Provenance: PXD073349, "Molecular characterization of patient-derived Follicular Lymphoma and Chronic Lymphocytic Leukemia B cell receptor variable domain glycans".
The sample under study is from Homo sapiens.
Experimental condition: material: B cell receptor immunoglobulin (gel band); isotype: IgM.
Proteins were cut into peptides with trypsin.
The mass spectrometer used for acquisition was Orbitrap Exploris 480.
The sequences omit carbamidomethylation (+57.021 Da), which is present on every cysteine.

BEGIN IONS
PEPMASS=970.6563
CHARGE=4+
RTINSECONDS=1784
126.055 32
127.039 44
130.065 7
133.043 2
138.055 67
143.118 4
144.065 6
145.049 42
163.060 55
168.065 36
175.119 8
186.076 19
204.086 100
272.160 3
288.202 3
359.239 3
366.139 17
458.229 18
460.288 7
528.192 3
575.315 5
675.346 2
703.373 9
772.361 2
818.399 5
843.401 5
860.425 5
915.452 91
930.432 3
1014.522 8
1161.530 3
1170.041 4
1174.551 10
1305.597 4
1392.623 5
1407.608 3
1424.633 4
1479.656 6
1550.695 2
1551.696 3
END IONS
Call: unknown